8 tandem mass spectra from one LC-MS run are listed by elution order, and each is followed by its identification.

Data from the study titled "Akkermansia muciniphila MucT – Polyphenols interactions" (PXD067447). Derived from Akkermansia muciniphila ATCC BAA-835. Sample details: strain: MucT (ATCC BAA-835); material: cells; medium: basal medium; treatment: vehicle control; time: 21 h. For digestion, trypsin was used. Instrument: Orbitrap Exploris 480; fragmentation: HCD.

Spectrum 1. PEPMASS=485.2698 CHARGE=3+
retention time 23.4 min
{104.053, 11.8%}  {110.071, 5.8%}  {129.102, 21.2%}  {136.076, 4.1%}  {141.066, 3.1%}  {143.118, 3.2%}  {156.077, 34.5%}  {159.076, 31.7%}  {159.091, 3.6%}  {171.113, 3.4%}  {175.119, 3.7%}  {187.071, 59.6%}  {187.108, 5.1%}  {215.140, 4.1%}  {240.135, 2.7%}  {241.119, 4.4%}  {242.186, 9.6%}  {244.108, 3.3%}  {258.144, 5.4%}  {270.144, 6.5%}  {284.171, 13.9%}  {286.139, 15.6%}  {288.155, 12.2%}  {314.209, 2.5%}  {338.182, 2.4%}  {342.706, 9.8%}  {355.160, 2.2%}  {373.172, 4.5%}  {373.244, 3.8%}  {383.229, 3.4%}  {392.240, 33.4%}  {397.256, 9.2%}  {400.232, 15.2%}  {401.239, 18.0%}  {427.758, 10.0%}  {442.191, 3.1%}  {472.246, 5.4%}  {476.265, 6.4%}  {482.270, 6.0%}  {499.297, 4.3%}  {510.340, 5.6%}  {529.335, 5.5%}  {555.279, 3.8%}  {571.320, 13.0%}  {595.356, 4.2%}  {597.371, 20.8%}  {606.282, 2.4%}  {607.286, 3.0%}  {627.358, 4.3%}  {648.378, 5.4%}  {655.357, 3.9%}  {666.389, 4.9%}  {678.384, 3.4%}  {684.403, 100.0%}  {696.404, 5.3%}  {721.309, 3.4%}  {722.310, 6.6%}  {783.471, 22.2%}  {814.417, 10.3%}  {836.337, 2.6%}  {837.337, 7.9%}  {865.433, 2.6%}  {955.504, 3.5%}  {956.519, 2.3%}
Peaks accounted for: 175.119 y1, 400.232 y4, 499.297 y5, 627.358 y6, 482.270 b4, 595.356 b5, 696.404 b6, 955.504 b8, 104.053 imm. M
Likeliest peptide: RVPEITMQVPAGR [high]
PTMs: none | Calculated mass: 1452.7871 Da | Precursor error: +0.3 ppm | Bond coverage: 7 of 12

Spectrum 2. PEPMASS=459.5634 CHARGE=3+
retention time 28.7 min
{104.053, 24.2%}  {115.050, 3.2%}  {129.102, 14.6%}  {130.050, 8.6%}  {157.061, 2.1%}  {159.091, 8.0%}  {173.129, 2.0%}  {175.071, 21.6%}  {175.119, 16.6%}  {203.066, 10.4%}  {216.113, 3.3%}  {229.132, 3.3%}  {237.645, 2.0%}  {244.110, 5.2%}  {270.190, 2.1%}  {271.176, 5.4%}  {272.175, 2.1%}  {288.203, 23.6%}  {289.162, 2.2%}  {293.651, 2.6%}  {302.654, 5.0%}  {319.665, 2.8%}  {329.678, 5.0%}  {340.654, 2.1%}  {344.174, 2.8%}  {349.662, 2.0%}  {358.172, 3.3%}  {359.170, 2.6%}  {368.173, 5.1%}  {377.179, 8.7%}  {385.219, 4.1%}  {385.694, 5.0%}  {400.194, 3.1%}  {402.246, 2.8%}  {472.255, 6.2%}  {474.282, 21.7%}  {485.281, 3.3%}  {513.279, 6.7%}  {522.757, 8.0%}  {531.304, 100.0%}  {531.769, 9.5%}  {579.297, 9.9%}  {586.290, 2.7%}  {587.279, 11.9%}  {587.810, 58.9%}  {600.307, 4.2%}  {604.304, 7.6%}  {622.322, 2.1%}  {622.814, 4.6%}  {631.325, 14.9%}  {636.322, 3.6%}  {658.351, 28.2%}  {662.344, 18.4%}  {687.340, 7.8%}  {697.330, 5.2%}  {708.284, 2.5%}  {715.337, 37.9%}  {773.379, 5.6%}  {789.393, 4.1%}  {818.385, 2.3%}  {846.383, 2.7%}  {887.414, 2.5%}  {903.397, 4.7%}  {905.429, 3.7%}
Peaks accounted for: 175.119 y1, 288.203 y2, 474.282 y3, 237.645 y3^2, 531.304 y4, 662.344 y5, 905.429 y7, 587.810 y9^2, 631.325 y10^2, 203.066 b2, 472.255 b4, 587.279 b5, 715.337 b6, 358.172 b6^2, 846.383 b7, 903.397 b8, 270.190 y2-H2O, 271.176 y2-NH3, 229.132 y3-NH3^2, 773.379 y6-NH3, 887.414 y7-H2O, 522.757 y8-NH3^2, 579.297 y9-NH3^2, 622.322 y10-H2O^2, 622.814 y10-NH3^2, 697.330 b6-H2O, 349.662 b6-NH3^2, 175.071 a2, 687.340 a6, 818.385 a7, 216.113 GW-CO internal, 244.110 GW internal, 385.219 LRD internal, 400.194 RDQ internal, 513.279 LRDQ internal, 104.053 imm. M, 159.091 imm. W
Likeliest peptide: DSLRDQMGWIR [very high]
PTMs: none | Calculated mass: 1375.6667 Da | Precursor error: +1.2 ppm | Bond coverage: 9 of 10

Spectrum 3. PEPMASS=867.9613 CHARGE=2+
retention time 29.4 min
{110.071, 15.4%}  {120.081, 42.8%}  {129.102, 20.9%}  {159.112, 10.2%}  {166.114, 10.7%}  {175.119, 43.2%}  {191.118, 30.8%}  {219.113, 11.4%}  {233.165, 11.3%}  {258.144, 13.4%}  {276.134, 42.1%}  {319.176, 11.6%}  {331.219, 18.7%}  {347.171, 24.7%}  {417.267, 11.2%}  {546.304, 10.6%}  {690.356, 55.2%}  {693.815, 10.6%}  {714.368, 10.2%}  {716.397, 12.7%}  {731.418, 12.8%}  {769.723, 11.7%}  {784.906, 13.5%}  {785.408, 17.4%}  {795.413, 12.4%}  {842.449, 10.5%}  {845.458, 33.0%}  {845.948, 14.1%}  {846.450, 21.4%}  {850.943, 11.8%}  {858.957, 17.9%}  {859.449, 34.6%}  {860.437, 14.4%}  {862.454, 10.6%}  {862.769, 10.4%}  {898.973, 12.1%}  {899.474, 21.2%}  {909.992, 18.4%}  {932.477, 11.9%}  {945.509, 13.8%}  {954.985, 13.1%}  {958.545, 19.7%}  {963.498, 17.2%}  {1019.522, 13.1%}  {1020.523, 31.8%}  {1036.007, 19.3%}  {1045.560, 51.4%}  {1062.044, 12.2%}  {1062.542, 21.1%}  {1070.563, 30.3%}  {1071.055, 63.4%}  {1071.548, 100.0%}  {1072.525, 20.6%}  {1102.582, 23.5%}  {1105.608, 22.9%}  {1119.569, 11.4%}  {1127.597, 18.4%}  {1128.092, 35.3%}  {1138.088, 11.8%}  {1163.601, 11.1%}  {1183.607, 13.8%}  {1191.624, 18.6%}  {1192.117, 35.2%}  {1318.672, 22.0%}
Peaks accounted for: 175.119 y1, 716.397 y7, 845.458 y8, 932.477 y9, 1045.560 y10, 1318.672 y13, 417.267 b3, 690.356 b6, 1019.522 b9, 785.408 y15-H2O^2, 233.165 a2, 858.957 prec-H2O^2, 859.449 prec-NH3^2, 120.081 imm. F
Likeliest peptide: FLRGTDISETLANAAR [high]
PTMs: none | Calculated mass: 1733.9060 Da | Precursor error: +1.2 ppm | Bond coverage: 6 of 15

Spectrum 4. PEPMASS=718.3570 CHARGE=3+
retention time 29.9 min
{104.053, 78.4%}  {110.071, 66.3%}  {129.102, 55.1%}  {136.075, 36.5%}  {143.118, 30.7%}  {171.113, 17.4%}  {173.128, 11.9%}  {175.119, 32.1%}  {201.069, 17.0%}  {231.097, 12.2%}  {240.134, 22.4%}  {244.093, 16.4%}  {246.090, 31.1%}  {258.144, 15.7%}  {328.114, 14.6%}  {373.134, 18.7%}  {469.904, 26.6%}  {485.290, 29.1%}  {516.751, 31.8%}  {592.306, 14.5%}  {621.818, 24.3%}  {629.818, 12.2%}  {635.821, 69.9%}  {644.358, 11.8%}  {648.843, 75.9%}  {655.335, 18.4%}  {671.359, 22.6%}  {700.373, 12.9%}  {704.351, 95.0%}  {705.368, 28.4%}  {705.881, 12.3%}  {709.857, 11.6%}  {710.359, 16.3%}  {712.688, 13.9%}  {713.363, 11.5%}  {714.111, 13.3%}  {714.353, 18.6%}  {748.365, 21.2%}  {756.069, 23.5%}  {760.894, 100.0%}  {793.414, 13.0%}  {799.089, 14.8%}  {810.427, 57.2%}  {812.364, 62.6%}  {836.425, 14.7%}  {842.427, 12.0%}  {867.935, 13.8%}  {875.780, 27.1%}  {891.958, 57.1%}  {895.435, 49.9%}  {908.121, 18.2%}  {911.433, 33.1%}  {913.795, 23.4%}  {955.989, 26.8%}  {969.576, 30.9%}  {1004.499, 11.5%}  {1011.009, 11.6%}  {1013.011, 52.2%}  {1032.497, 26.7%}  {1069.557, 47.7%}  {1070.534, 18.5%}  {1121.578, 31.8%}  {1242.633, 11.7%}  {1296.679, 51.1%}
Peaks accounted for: 175.119 y1, 748.365 y6, 895.435 y7, 1032.497 y8, 516.751 y8^2, 1242.633 y10, 621.818 y10^2, 671.359 y11^2, 812.364 b8, 911.433 b9, 1121.578 b11, 629.818 b12^2, 1011.009 y18-H2O^2, 712.688 prec-NH3^3, 104.053 imm. M, 110.071 imm. H
Likeliest peptide: NRNGPTGDVPLHFEAELMR [high]
PTMs: none | Calculated mass: 2152.0484 Da | Precursor error: +0.4 ppm | Bond coverage: 6 of 18

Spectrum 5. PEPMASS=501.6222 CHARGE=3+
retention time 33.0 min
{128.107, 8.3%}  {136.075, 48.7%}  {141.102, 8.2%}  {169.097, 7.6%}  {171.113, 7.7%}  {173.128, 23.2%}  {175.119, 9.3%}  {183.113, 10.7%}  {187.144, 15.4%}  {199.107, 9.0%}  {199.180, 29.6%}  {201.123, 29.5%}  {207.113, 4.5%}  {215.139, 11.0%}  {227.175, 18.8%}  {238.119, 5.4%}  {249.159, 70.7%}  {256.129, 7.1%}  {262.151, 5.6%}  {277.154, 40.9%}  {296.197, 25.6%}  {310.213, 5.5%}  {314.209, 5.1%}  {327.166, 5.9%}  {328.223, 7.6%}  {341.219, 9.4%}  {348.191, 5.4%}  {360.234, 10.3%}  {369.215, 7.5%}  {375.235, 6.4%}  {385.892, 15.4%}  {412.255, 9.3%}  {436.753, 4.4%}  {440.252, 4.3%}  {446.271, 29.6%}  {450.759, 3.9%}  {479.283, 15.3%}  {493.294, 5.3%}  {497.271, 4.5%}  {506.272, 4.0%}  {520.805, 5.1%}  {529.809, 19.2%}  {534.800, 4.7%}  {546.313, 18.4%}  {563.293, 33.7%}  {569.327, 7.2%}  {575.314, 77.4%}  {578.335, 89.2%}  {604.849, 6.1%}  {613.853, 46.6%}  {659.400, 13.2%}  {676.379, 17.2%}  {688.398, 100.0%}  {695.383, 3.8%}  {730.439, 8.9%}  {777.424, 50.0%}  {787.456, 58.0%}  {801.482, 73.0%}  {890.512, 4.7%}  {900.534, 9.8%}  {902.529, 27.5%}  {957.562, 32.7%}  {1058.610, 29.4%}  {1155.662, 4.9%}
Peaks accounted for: 175.119 y1, 360.234 y3, 546.313 y4, 659.400 y5, 730.439 y6, 787.456 y7, 900.534 y8, 957.562 y9, 479.283 y9^2, 1058.610 y10, 529.809 y10^2, 1155.662 y11, 578.335 y11^2, 385.892 y11^3, 613.853 y12^2, 695.383 y13^2, 277.154 b2, 348.191 b3, 520.805 y10-H2O^2, 569.327 y11-H2O^2, 604.849 y12-H2O^2, 249.159 a2, 141.102 AP-CO internal, 169.097 AP internal, 171.113 GI internal, 199.107 PT internal, 238.119 PTG-H2O internal, 256.129 PTG internal, 327.166 APTG internal, 369.215 PTGI internal, 497.271 PTGIGA internal, 136.075 imm. Y
Likeliest peptide: LYAPTGIGALWGKR [very high]
PTMs: none | Calculated mass: 1501.8405 Da | Precursor error: +2.8 ppm | Bond coverage: 12 of 13
Another precursor seems to contribute: VTILEAISR (2+), giving 201.123 b2, 262.151 y2, 314.209 b3, 375.235 y3, 446.271 y4, 575.314 y5, 688.398 y6, 801.482 y7, 902.529 y8

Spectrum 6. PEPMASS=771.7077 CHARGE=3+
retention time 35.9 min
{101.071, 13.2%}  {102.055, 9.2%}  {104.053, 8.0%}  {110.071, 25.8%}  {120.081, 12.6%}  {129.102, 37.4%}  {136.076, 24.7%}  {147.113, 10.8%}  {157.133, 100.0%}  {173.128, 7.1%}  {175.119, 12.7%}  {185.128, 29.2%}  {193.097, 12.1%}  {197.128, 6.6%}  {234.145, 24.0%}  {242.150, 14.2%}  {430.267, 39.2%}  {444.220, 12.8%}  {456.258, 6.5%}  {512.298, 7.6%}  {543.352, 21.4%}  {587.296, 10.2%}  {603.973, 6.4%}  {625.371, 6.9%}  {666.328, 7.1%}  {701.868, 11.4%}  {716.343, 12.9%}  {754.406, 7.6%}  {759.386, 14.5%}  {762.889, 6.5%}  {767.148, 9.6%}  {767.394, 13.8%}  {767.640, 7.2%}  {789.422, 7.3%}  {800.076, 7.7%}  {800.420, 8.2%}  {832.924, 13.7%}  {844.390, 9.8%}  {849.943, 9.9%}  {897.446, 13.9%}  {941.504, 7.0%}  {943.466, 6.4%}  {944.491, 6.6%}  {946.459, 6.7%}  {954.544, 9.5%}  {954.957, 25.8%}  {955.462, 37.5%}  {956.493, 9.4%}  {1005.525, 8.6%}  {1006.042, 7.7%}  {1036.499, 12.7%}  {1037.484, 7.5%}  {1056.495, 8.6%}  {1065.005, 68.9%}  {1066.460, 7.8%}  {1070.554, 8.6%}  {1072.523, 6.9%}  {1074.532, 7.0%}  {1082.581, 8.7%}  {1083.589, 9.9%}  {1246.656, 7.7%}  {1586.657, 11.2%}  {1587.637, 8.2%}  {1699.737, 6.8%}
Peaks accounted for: 147.113 y1, 234.145 y2, 430.267 y4, 543.352 y5, 789.422 y7, 1074.532 y10, 701.868 y13^2, 759.386 y14^2, 832.924 y15^2, 897.446 y16^2, 954.957 y17^2, 1036.499 y18^2, 1065.005 y19^2, 185.128 b2, 242.150 b3, 129.102 y1-H2O, 444.220 y8-NH3^2, 943.466 y9-H2O, 946.459 y17-NH3^2, 1056.495 y19-NH3^2, 157.133 a2, 197.128 PV internal, 102.055 imm. E, 104.053 imm. M, 120.081 imm. F, 136.076 imm. Y, 955.462 y17^2+i
Likeliest peptide: AIGYDEFDATRLGDMDLPVSK [very high]
PTMs: none | Calculated mass: 2312.0995 Da | Precursor error: +0.8 ppm | Bond coverage: 13 of 20
Another precursor seems to contribute: RAEVMEQVEKEIQQHYQSELISHIR (4+), giving 175.119 y1, 456.258 b4, 512.298 y4, 587.296 b5, 716.343 b6, 954.544 y8

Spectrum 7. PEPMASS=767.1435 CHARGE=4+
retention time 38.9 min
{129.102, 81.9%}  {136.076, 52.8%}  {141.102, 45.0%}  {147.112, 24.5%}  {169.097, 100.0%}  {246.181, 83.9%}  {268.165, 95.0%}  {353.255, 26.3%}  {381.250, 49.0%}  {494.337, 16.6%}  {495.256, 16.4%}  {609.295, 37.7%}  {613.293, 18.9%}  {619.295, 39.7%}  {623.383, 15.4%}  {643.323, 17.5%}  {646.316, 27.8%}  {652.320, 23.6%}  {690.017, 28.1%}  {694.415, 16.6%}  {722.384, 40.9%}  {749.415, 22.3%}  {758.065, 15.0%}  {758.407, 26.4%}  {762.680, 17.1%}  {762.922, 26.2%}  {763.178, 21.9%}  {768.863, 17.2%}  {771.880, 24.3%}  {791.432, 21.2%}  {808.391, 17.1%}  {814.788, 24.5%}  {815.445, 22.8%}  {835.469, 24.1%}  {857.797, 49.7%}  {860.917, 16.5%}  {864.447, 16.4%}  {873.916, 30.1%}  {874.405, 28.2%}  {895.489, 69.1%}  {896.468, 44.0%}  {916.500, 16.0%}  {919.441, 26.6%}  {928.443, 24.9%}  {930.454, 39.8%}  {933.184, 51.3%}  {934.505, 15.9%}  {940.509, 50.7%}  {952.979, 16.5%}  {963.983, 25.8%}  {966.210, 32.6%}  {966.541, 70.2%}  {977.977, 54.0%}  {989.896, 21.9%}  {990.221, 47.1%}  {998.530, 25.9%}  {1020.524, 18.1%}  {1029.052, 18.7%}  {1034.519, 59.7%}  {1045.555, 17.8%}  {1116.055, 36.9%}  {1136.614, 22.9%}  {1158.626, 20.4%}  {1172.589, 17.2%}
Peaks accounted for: 495.256 y4, 609.295 y5, 722.384 y6, 835.469 y7, 998.530 y8, 771.880 b13^2, 928.443 b16^2, 619.295 b16^3, 977.977 b17^2, 652.320 b17^3, 1034.519 b18^2, 690.017 b18^3, 1116.055 b19^2, 1172.589 b20^2, 919.441 b16-H2O^2, 136.076 imm. Y
Likeliest peptide: LDRGESLFLCHRDPESVLYLINYGKQ [high]
PTMs: none | Calculated mass: 3064.5440 Da | Precursor error: +0.3 ppm | Bond coverage: 8 of 25

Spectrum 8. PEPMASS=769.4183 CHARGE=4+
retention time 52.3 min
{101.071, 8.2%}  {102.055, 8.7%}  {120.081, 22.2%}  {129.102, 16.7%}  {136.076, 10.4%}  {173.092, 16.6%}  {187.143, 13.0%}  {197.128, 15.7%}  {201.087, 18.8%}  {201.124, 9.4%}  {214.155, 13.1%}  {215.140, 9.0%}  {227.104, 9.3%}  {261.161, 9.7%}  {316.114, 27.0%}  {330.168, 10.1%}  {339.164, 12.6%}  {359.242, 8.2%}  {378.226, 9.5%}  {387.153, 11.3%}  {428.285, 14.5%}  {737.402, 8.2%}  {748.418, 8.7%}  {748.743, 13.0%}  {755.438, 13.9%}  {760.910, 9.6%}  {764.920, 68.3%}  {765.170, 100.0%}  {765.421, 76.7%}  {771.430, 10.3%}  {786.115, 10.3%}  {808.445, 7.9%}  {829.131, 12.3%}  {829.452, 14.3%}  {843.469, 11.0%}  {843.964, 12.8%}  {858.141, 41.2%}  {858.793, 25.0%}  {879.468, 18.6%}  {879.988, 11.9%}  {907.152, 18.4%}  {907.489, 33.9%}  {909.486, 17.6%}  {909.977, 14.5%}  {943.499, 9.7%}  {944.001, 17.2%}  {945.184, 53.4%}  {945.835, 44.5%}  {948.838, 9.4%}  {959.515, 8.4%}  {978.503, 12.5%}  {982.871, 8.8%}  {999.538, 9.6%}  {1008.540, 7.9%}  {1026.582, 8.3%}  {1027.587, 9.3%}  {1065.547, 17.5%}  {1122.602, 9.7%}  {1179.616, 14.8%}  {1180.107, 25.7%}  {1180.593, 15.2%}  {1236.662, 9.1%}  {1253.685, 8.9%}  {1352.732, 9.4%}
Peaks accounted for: 359.242 y3, 755.438 y7, 378.226 y7^2, 771.430 y14^2, 909.486 y16^2, 748.418 y20^3, 786.115 y21^3, 829.131 y22^3, 858.141 y23^3, 945.184 y25^3, 982.871 y26^3, 737.402 y26^4, 339.164 b3-NH3, 101.071 a1, 214.155 a2, 764.920 prec-H2O^4, 765.170 prec-NH3^4, 330.168 SEI internal, 102.055 imm. E, 120.081 imm. F, 765.421 prec-NH3^4+i
Likeliest peptide: QLNFSEIGRLVFEAPRTDVFPALDLAR [high]
PTMs: none | Calculated mass: 3073.6349 Da | Precursor error: +3.0 ppm | Bond coverage: 10 of 26